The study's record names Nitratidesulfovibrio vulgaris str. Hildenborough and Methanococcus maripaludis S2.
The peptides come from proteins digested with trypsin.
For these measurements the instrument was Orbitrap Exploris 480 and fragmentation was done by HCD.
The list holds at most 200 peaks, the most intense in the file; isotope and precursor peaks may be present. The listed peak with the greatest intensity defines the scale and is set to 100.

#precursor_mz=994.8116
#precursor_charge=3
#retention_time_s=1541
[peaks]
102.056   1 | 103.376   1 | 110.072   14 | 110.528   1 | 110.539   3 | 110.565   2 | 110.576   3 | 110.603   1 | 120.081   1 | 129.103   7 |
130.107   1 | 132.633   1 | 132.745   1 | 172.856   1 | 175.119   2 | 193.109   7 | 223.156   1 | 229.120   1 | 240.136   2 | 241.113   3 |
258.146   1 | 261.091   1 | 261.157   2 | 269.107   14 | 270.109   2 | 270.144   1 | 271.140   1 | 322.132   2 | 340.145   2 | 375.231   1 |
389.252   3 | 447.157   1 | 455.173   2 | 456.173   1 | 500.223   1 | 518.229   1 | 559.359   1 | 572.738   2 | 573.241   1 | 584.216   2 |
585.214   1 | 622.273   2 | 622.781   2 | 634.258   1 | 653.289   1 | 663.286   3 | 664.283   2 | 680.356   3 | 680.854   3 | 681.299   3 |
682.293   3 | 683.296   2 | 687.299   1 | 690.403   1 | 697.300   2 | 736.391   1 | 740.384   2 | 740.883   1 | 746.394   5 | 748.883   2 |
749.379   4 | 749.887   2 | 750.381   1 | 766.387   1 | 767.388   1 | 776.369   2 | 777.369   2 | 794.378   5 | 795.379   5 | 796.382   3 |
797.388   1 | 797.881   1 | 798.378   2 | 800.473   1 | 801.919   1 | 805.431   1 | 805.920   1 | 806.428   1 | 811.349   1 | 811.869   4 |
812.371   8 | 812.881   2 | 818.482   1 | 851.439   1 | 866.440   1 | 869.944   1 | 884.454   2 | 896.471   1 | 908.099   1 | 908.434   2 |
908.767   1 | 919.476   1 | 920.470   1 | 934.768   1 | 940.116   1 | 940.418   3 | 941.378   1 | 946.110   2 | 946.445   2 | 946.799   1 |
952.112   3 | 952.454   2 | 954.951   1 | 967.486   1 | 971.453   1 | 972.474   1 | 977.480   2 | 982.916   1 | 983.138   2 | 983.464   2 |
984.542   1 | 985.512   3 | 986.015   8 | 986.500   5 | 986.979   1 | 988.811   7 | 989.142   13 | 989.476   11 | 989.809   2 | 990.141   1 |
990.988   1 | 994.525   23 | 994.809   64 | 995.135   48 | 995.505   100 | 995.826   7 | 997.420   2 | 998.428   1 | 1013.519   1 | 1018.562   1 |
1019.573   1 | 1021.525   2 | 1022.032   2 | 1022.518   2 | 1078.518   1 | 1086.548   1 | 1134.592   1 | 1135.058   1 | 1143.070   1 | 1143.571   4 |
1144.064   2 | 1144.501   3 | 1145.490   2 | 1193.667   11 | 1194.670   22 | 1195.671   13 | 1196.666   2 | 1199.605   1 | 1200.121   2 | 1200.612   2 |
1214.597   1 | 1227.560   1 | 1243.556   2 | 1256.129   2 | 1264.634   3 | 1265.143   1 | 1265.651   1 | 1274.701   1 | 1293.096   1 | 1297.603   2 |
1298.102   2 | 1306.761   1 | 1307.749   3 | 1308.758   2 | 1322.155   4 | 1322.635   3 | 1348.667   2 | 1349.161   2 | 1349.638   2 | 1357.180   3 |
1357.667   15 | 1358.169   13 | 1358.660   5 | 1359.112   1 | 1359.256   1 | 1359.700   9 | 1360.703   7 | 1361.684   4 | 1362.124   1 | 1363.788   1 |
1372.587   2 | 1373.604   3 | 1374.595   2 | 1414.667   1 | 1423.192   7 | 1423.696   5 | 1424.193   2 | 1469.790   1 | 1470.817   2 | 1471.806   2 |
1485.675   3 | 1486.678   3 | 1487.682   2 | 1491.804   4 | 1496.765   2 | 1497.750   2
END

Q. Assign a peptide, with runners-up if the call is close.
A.
  HMADEINEGFVEIHPEDAKNM[Oxidation]GIKNK (99%)

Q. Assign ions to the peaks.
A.
  102.056 immonium E
  110.072 immonium H
  120.081 immonium F
  129.103 y_1-18
  130.107 y_1-18 13C
  229.120 int(VE)
  241.113 a_2
  261.157 y_2
  269.107 b_2
  270.109 b_2 13C
  322.132 b_3-18
  340.145 b_3
  389.252 y_3
  447.157 int(MADE)
  455.173 b_4
  456.173 b_4 13C
  559.359 y_5
  572.738 b_10(2+)
  573.241 b_10(2+) 13C
  584.216 b_5
  585.214 b_5 13C
  622.273 b_11(2+)
  680.854 y_12(2+)
  697.300 b_6
  740.384 y_13-18(2+)
  740.883 y_13-18(2+) 13C
  749.379 y_13(2+)
  749.887 y_13(2+) 13C
  805.920 y_14(2+)
  806.428 y_14(2+) 13C
  811.349 b_7
  811.869 b_14(2+)
  812.371 b_14(2+) 13C
  988.811 precursor-18(3+)
  989.142 precursor-17(3+)
  989.476 precursor-17(3+) 13C
  989.809 precursor-17(3+) 13C2
  990.141 precursor-17(3+) 13C3
  994.809 precursor(3+)
  995.135 precursor(3+) 13C
  997.420 b_9
  998.428 b_9 13C
  1013.519 y_18-17(2+)
  1022.032 y_18(2+)
  1086.548 y_19(2+)
  1134.592 y_10
  1135.058 y_20-17(2+)
  1143.571 y_20(2+)
  1144.064 y_20(2+) 13C
  1144.501 b_10
  1200.121 y_21(2+)
  1243.556 b_11
  1256.129 y_22-17(2+)
  1264.634 y_22(2+)
  1265.143 y_22(2+) 13C
  1265.651 y_22(2+) 13C2
  1297.603 b_23(2+)
  1298.102 b_23(2+) 13C
  1322.155 y_23(2+)
  1348.667 y_24-18(2+)
  1349.161 y_24-18(2+) 13C
  1357.667 y_24(2+)
  1358.169 y_24(2+) 13C
  1358.660 y_24(2+) 13C2
  1372.587 b_12
  1414.667 y_25-17(2+)
  1423.192 y_25(2+)
  1423.696 y_25(2+) 13C
  1424.193 y_25(2+) 13C2
  1485.675 b_13
  1486.678 b_13 13C
  1487.682 b_13 13C2
  1497.750 y_13
Apparently also in the isolation window: EMEKYIPIVASAHETIR, 2+, precursor 994.02. Ions: y_1 175.119, b_2 261.091, b_4 518.229, b_5 681.299, b_6 794.378, y_11 1193.667, y_12 1306.761